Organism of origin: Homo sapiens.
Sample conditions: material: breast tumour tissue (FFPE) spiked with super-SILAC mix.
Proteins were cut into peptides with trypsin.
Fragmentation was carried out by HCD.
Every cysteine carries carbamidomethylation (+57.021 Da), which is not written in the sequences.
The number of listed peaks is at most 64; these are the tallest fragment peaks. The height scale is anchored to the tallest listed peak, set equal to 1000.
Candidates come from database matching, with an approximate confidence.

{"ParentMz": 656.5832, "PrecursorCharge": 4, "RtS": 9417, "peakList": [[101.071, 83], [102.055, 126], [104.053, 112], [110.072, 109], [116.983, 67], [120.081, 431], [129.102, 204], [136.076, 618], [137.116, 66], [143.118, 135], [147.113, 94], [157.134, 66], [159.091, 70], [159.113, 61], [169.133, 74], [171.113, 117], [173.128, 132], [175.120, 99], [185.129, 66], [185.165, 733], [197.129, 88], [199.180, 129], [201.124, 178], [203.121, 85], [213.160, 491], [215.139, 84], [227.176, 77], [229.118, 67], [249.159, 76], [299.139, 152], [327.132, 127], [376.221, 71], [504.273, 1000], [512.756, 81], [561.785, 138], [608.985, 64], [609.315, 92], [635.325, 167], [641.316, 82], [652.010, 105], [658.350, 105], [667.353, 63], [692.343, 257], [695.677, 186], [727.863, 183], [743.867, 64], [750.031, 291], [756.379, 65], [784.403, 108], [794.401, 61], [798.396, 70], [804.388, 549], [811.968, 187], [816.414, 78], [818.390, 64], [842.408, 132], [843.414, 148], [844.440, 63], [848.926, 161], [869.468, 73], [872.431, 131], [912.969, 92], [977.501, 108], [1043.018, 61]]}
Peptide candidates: {"VLYYMEKELANFDPSRPGPPSGR": "secure"}
Calculated monoisotopic mass: 2622.2901 Da | Precursor mass error: +5.2 ppm | Bond coverage: 14 of 22 | Precursor neutral mass: 2622.304 Da | Order taken from the database: V1-L2, P14-R16, P17-G22
Annotated peaks:
ion	m/z
y1	175.120
y7	667.353
y10(2+)	504.273
y11(2+)	561.785
y12(2+)	635.325
y13(2+)	692.343
y14(2+)	727.863
y15(2+)	784.403
y16(2+)	848.926
y17(2+)	912.969
y17(3+)	608.985
y18(2+)	977.501
y19(2+)	1043.018
y19(3+)	695.677
y20(3+)	750.031
y21(3+)	804.388
b2	213.160
b3	376.221
a2	185.165
internal LA-CO	157.134
internal LA	185.129
internal YY-CO	299.139
internal YY	327.132
Imm-E	102.055
Imm-M	104.053
Imm-F	120.081
Imm-Y	136.076
y17(3+) iso1	609.315